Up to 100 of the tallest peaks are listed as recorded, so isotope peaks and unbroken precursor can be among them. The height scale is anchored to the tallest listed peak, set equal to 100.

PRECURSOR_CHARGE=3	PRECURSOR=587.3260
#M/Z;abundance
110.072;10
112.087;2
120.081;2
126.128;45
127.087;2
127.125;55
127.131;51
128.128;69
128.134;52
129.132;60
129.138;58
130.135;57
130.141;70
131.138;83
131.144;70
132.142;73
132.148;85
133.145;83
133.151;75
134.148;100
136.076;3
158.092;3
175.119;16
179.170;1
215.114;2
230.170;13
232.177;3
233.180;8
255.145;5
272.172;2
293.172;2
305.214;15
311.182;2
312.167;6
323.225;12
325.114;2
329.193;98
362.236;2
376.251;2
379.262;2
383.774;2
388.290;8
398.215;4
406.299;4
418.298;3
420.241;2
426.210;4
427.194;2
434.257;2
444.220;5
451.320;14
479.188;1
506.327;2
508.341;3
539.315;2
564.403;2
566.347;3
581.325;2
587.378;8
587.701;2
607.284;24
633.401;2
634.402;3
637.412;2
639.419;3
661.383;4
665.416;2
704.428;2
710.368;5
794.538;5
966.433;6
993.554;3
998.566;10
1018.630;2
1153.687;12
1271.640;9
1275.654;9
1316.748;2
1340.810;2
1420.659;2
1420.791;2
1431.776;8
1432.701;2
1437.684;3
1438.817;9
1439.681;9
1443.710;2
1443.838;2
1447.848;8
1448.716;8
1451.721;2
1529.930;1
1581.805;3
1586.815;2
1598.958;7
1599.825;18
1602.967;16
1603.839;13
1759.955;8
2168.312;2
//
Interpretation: [+304.2071]-GK[+304.2071]PFDYN[+0.9840]GPR [0.99]
Calculated monoisotopic mass: 1758.9550 Da
Intensity explained: 82%
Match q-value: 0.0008
From protein: Protein disulfide-isomerase A4 (PDIA4, A0A9F2PNC5)
Organism: Python bivittatus
Precursor neutral mass: 1758.956 Da
Stretches of unproven order: P3-D5
Fragment matches: y1 +R 175.119; y2 +P 272.172; y3 +G 329.193; y4 +N[+0.9840] 444.220; y5 +Y 607.284; y8 +PFD 966.433; b1 +[+304.2071]-G 362.236; b2 +K[+304.2071] 794.538; b5 +PFD 1153.687; b6 +Y 1316.748; b7 +N[+0.9840] 1431.776; y1-NH3 158.092; y2-NH3 255.145; y3-H2O 311.182; y3-NH3 312.167; y4-H2O 426.210; y4-NH3 427.194; parent-H2O³⁺ 581.325; parent 1759.955; imm(R-NH3) 112.087; imm(F) 120.081; imm(Y) 136.076; cleaved tag 305.214; reporter 126.128; reporter 127.125; reporter 127.131; reporter 128.128; reporter 128.134; reporter 129.132; reporter 129.138; reporter 130.135; reporter 130.141; reporter 131.138; reporter 131.144; reporter 132.142; reporter 132.148; reporter 133.145; reporter 133.151; reporter 134.148

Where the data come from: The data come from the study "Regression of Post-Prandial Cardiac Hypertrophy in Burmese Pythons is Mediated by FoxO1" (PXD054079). The sample was prepared from Python bivittatus. Recorded for this sample: material: heart ventricle tissue; mixed: pooled feeding timepoints (TMT multiplex). The enzyme used for digestion was trypsin. Acquired on Q Exactive HF-X. Note that fragments of known charge are reported as if singly charged.